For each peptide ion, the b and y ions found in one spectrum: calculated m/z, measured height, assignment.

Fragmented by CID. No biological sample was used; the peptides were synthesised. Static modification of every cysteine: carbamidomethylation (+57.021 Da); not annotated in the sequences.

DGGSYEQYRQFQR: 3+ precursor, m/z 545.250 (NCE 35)
[
659.320 (100) = y9++
577.789 (95) = y8++
578.305 (95) = y4
731.347 (84) = y11++
513.267 (53) = y7++
759.858 (24) = y12++
702.836 (23) = y10++
449.238 (22) = y6++
367.706 (11) = y5++
480.173 (8) = b5
175.119 (7) = y1
317.109 (6) = b4
450.246 (6) = y3
230.077 (5) = b3
173.056 (5) = b2
730.315 (4) = b12++
734.406 (4) = y5
303.178 (3) = y2
609.215 (2) = b6
666.286 (2) = b11++
900.337 (1) = b8
897.469 (1) = y6
1331.565 (1) = b11
]

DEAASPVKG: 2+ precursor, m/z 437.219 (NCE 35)
[
629.362 (100) = y7
487.287 (77) = y5
558.325 (63) = y6
400.255 (61) = y4
245.077 (56) = b2
670.304 (45) = b7
387.151 (32) = b4
316.114 (28) = b3
204.134 (17) = y2
474.183 (17) = b5
379.706 (3) = y8++
303.203 (2) = y3
279.666 (1) = y6++
571.236 (1) = b6
758.404 (1) = y8
315.184 (1) = y7++
798.399 (1) = b8
]

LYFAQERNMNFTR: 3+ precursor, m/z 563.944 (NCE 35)
[
707.338 (100) = y11++
707.832 (100) = b11++
633.804 (11) = y10++
634.298 (11) = b10++
788.870 (8) = y12++
277.155 (7) = b2
598.285 (5) = y9++
534.256 (3) = y8++
537.278 (2) = y4
424.223 (2) = b3
511.756 (1) = b8++
454.735 (1) = b7++
577.277 (1) = b9++
469.735 (1) = y7++
782.361 (1) = y6
423.235 (1) = y3
495.260 (1) = b4
668.318 (1) = y5
623.319 (1) = b5
175.119 (1) = y1
752.361 (1) = b6
758.356 (1) = b12++
391.684 (1) = y6++
334.663 (1) = y5++
276.167 (1) = y2
269.143 (1) = y4++
1022.505 (1) = b8
908.462 (1) = b7
938.463 (1) = y7
212.121 (1) = y3++
]

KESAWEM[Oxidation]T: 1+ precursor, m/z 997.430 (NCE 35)
[
731.336 (100) = b6
878.371 (47) = b7
602.293 (38) = b5
582.223 (15) = y4
869.335 (11) = y7
740.292 (9) = y6
416.214 (6) = b4
345.177 (5) = b3
653.260 (5) = y5
396.144 (4) = y3
]

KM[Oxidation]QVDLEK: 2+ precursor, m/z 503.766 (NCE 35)
[
878.429 (100) = y7
389.239 (90) = y3
618.292 (76) = b5
860.418 (65) = b7
731.376 (49) = b6
731.393 (49) = y6
439.718 (23) = y7++
276.138 (18) = b2
276.155 (18) = y2
603.335 (14) = y5
147.113 (13) = y1
430.713 (6) = b7++
404.196 (4) = b3
309.649 (4) = b5++
366.191 (3) = b6++
366.200 (3) = y6++
302.171 (3) = y5++
252.136 (2) = b4++
252.637 (2) = y4++
]

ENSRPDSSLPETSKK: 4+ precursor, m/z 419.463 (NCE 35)
[
594.809 (100) = y11++
396.875 (85) = y11+++
448.909 (41) = y12+++
401.737 (39) = y7++
477.919 (36) = y13+++
345.195 (34) = y6++
488.769 (33) = y9++
445.253 (20) = y8++
546.283 (10) = y10++
584.279 (4) = b5
515.934 (3) = y14+++
326.182 (3) = y9+++
689.383 (2) = y6
463.287 (2) = y4
362.240 (2) = y3
542.257 (2) = b10++
297.171 (2) = y8+++
268.160 (2) = y7+++
244.093 (2) = b2
244.117 (2) = b4++
232.147 (1) = y4++
437.188 (1) = b8++
493.731 (1) = b9++
510.246 (1) = b14+++
487.226 (1) = b4
230.466 (1) = y6+++
606.778 (1) = b11++
147.113 (1) = y1
198.115 (1) = y5+++
592.330 (1) = y5
350.156 (1) = b6++
393.672 (1) = b7++
275.208 (1) = y2
802.467 (1) = y7
292.643 (1) = b5++
873.370 (1) = b8
331.125 (1) = b3
155.101 (1) = y4+++
657.302 (1) = b12++
699.306 (1) = b6
986.454 (1) = b9
138.108 (1) = y2++
773.397 (1) = y14++
976.531 (1) = y9
889.499 (1) = y8
1091.558 (1) = y10
]

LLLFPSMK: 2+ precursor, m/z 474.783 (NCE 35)
[
722.391 (100) = y6
227.175 (36) = b2
609.307 (25) = y5
340.259 (10) = b3
462.238 (8) = y4
361.699 (3) = y6++
487.328 (2) = b4
835.475 (2) = y7
418.241 (2) = y7++
802.453 (1) = b7
365.185 (1) = y3
584.381 (1) = b5
147.113 (1) = y1
671.413 (1) = b6
278.153 (1) = y2
]

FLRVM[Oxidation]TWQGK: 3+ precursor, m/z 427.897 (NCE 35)
[
511.266 (100) = y8++
567.808 (51) = y9++
568.289 (51) = b9++
332.186 (12) = b5++
332.193 (12) = y3
261.160 (10) = b2
619.320 (9) = y5
518.272 (7) = y4
417.261 (6) = b3
475.749 (3) = b7++
209.134 (3) = b3++
516.329 (3) = b4
204.134 (2) = y2
663.365 (1) = b5
147.113 (1) = y1
764.412 (1) = b6
766.355 (1) = y6
310.164 (1) = y5++
433.215 (1) = y7++
865.424 (1) = y7
950.492 (1) = b7
1021.525 (1) = y8
]

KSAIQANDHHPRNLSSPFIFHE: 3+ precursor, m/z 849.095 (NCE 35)
[
1131.082 (100) = b20++
1057.548 (50) = b19++
828.421 (45) = b8
859.432 (36) = y14++
790.902 (28) = y13++
1001.006 (24) = b18++
722.373 (22) = y12++
1209.091 (18) = y21++
285.119 (17) = y2
1102.539 (13) = b10
432.188 (11) = y3
789.393 (11) = y6
965.480 (9) = b9
791.914 (8) = b14++
1009.485 (8) = y17++
1073.514 (8) = y18++
1443.738 (7) = y12
1165.575 (6) = y20++
835.430 (5) = b15++
1199.592 (5) = b11
1199.612 (5) = b21++
1130.056 (5) = y19++
878.945 (5) = b16++
545.272 (4) = y4
713.394 (3) = b7
973.966 (3) = y16++
735.371 (3) = b13++
1190.584 (2) = y10
876.425 (2) = y7
678.350 (2) = b12++
1076.541 (2) = y9
400.255 (2) = b4
599.351 (2) = b6
963.457 (2) = y8
483.244 (1) = b9++
551.773 (1) = b10++
692.340 (1) = y5
528.314 (1) = b5
482.232 (1) = y8++
927.472 (1) = b17++
1580.797 (1) = y13
600.299 (1) = b11++
1469.736 (1) = b13
300.179 (1) = b6++
357.201 (1) = b7++
287.171 (1) = b3
1346.685 (1) = y11
1355.693 (1) = b12
1717.856 (1) = y14
1582.820 (1) = b14
1669.852 (1) = b15
]

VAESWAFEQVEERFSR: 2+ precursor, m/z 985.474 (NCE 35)
[
835.900 (100) = y13++
694.363 (26) = y5
1050.533 (17) = y8
900.421 (14) = y14++
565.320 (12) = y4
409.219 (11) = y3
792.384 (10) = y12++
1561.728 (8) = b13
699.344 (6) = y11++
1795.829 (6) = b15
1147.542 (5) = b10
1326.644 (4) = y10
644.304 (4) = b6
663.826 (4) = y10++
1048.473 (4) = b9
922.474 (4) = y7
823.406 (4) = y6
781.368 (4) = b13++
1179.575 (4) = y9
1397.681 (4) = y11
1276.584 (3) = b11
935.940 (3) = y15++
791.372 (3) = b7
525.770 (3) = y8++
1405.627 (3) = b12
573.267 (3) = b5
590.291 (2) = y9++
387.187 (1) = b4
898.418 (1) = b15++
1708.797 (1) = b14
1583.760 (1) = y12
300.155 (1) = b3
1670.792 (1) = y13
1799.835 (1) = y14
]

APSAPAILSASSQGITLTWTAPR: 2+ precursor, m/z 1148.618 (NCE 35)
[
945.515 (100) = y8
1575.812 (79) = y15
1417.743 (78) = y13
731.383 (78) = y6
1115.621 (74) = y10
630.336 (49) = y5
1330.711 (47) = y12
1688.897 (46) = y16
1488.781 (40) = y14
985.539 (36) = y19++
844.468 (35) = y7
1351.722 (35) = b15
1243.679 (31) = y11
879.493 (24) = b10
1565.853 (23) = b17
1058.599 (20) = y9
721.424 (20) = b8
1666.901 (19) = b18
1181.616 (18) = b13
444.257 (17) = y4
1970.071 (14) = y19
1801.981 (13) = y17
1452.769 (12) = b16
608.340 (10) = b7
1113.100 (10) = y22++
1021.057 (9) = y20++
808.456 (9) = b9
966.525 (8) = b11
1954.028 (8) = b20
343.209 (8) = y3
1852.980 (8) = b19
1053.557 (7) = b12
1238.638 (6) = b14
1064.573 (6) = y21++
1873.018 (5) = y18
901.494 (5) = y17++
495.256 (4) = b6
622.343 (4) = y11++
424.219 (4) = b5
788.410 (2) = y15++
709.375 (2) = y13++
327.166 (1) = b4
]

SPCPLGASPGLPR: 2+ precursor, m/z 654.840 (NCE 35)
[
562.798 (100) = y11++
964.557 (83) = y10
754.421 (41) = y8
626.362 (28) = y6
539.330 (26) = y5
697.399 (14) = y7
555.260 (10) = b5
272.172 (10) = y2
345.123 (9) = b3
867.403 (8) = b9
867.505 (8) = y9
1037.508 (8) = b11
1124.588 (8) = y11
683.318 (7) = b7
612.281 (7) = b6
482.782 (7) = y10++
611.324 (5) = y12++
770.350 (5) = b8
442.175 (3) = b4
442.277 (3) = y4
434.256 (2) = y9++
385.256 (1) = y3
1134.561 (1) = b12
924.424 (1) = b10
349.203 (1) = y7++
185.092 (1) = b2
1221.641 (1) = y12
]

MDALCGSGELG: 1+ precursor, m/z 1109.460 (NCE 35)
[
1034.428 (100) = b10
921.344 (52) = b9
679.272 (17) = y7
792.302 (11) = b8
792.356 (11) = y8
735.280 (10) = b7
863.393 (4) = y9
591.227 (4) = b5
519.241 (4) = y6
648.248 (4) = b6
431.196 (1) = b4
318.112 (1) = b3
318.166 (1) = y3
978.420 (1) = y10
375.187 (1) = y4
]